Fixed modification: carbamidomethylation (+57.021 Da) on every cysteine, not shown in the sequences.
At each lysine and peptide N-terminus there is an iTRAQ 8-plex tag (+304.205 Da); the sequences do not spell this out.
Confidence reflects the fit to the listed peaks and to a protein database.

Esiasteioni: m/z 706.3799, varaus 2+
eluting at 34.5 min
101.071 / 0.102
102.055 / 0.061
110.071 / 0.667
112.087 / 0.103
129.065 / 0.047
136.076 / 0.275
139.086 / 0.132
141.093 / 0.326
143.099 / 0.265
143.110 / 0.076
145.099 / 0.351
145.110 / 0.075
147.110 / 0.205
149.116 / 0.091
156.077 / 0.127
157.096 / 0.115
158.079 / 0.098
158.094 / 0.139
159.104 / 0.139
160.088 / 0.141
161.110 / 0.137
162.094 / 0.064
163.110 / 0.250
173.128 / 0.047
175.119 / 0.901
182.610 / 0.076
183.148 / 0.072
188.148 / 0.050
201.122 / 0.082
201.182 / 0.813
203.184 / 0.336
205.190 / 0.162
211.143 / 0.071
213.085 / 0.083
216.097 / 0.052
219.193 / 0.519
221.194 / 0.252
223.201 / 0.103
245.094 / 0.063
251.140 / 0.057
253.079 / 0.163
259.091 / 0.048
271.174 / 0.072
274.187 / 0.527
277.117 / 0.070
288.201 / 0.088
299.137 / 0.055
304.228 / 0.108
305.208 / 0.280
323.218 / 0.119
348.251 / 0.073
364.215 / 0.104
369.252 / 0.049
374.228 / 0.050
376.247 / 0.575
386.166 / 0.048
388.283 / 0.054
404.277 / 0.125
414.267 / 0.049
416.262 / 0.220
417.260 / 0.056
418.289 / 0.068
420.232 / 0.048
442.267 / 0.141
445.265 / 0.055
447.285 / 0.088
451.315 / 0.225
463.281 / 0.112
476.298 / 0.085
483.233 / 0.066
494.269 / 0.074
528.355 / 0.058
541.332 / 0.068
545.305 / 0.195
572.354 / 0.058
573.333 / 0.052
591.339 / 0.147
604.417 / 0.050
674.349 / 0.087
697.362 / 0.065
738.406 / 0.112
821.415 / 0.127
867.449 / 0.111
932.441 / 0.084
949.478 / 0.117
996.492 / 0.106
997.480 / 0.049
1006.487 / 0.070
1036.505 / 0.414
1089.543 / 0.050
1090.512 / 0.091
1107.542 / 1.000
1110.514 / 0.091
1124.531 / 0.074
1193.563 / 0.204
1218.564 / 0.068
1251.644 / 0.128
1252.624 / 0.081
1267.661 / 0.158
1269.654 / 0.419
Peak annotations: {"y1": 175.119, "y2": 288.201, "y3": 416.262, "y4": 545.305, "y5": 674.349, "y6": 821.415, "y7": 949.478, "y8": 1036.505, "b1": 376.247, "b2": 463.281, "b3": 591.339, "b4": 738.406, "b5": 867.449, "b6": 996.492, "y1-NH3": 158.094, "y2-NH3": 271.174, "y7-NH3": 932.441, "b2-H2O": 445.265, "b3-H2O": 573.333, "b7-NH3": 1107.542, "a1": 348.251, "p-H2O²⁺": 697.362, "immonium Q": 101.071, "immonium E": 102.055, "immonium R-NH3": 112.087}
Call: ASQFEEQLR
Est. probability: 99%
Modified residues: only the fixed ones | Elemental formula: C54[13C]7H98N17[15N]O20 | Calculated monoisotopic mass: 1410.7410 Da | Bonds covered: 8 of 8 | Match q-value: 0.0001 | Termini: one end was not made by the enzyme

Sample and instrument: This one is from Penaeus vannamei. Sample details: material: hepatopancreas; treatment: white spot syndrome virus infection; time: 12 h post infection. Cleaved with trypsin. Acquisition was done on Q Exactive HF.